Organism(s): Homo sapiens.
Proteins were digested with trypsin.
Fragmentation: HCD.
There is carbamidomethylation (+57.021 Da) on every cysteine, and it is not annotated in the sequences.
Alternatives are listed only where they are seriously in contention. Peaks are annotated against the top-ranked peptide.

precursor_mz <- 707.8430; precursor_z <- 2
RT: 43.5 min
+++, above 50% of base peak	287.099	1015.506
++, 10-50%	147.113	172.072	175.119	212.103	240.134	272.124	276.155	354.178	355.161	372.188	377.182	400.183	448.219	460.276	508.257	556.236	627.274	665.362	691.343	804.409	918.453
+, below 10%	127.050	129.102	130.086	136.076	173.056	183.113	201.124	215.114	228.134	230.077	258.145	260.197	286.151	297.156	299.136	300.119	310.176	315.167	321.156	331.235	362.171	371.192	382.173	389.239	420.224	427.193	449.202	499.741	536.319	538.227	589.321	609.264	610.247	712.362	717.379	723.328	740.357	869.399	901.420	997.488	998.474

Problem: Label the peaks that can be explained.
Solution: 129.102 -> y1-H2O | 130.086 -> y1-NH3 | 147.113 -> y1 | 172.072 -> b3 | 173.056 -> int GD | 212.103 -> int PN | 230.077 -> int GGD | 258.145 -> y2-H2O | 276.155 -> y2 | 287.099 -> b4 | 299.136 -> int PNS | 372.188 -> a5 | 382.173 -> b5-H2O | 389.239 -> y3 | 400.183 -> b5 | 427.193 -> int PNSQ | 460.276 -> y4 | 499.741 -> y9-NH3++ | 508.257 -> y9++ | 556.236 -> int PNSQE | 589.321 -> y5 | 627.274 -> int PNSQEA | 717.379 -> y6 | 804.409 -> y7 | 901.420 -> y8-NH3 | 918.453 -> y8 | 997.488 -> y9-H2O | 998.474 -> y9-NH3 | 1015.506 -> y9

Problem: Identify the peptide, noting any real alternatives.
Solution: GGGDLPNSQEALQ[+0.9840]K, 99%

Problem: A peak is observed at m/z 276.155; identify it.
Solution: The ion at m/z 276.155 is y2, corresponding to the last 2 residues (QK), charge 1+.